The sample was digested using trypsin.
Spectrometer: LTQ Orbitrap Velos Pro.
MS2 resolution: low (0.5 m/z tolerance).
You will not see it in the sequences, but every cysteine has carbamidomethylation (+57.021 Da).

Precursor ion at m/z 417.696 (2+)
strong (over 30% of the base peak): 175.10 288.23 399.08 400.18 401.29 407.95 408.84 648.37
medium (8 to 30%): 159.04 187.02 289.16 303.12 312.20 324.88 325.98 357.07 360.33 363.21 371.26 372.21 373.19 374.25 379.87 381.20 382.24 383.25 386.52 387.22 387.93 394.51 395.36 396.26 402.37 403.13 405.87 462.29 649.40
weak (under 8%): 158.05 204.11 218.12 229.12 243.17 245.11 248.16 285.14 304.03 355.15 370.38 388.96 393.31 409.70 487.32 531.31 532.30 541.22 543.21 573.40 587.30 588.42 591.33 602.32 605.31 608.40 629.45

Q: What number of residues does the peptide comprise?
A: It contains 8 residues.

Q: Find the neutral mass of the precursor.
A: 833.377 Da, from (m/z − 1.00728) × 2.

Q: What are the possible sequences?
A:
  DAGEVDTK (almost certain, 99%)

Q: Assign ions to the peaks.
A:
248.16: y2
363.21: y3
462.29: y4
591.33: y5
648.37: y6
324.88: y6^2
360.33: y7^2
187.02: b2
587.30: b6
573.40: y5-H2O
355.15: b4-H2O
159.04: a2
649.40: y6 13C

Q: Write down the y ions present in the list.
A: y2, y3, y4, y5, y6 and y7.

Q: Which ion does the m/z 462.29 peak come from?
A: The peak at m/z 462.29 is the ion y4, which here means the last 4 residues (VDTK), charge 1+.